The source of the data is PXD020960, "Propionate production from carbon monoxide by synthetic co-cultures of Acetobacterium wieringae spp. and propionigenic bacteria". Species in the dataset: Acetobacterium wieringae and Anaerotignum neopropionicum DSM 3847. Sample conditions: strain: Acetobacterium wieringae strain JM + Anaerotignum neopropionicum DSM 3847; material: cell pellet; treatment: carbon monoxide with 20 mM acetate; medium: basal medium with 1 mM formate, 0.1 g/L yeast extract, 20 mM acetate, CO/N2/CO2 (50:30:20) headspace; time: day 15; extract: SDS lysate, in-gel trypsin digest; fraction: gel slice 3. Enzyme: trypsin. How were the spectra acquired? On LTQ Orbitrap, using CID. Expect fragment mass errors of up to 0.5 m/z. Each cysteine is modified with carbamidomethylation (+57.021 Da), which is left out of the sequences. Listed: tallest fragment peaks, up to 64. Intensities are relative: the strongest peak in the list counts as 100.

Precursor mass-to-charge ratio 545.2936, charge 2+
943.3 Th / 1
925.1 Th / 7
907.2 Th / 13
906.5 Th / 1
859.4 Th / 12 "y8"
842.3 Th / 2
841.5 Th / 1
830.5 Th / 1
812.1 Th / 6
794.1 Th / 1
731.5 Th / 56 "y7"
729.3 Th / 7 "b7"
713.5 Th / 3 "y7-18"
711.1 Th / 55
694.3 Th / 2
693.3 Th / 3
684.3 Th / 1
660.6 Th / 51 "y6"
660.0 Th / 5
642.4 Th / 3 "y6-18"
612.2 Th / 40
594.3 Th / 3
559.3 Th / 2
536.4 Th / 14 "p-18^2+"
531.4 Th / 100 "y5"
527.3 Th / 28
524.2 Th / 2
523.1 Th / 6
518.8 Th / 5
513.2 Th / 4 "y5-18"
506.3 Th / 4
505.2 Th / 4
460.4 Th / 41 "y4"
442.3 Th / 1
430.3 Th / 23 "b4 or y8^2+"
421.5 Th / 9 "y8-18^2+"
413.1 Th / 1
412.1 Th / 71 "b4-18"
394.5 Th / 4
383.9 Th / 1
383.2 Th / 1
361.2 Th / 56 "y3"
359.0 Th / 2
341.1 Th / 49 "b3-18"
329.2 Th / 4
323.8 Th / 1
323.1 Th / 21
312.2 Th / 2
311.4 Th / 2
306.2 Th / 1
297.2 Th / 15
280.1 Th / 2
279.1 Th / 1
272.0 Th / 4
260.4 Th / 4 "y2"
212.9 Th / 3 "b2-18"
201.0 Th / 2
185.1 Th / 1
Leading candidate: ETQAEAVTLK (confidence 0.99)
Formula: C46H80N12O18
Error: +1.2 ppm
Matched intensity: 66%
Protein: Lipoprotein (CLNEO_00350, A0A136WHT5)
Protein positions: 39-48
Species: Anaerotignum neopropionicum
Order taken from the database: E1-T2, L9-K10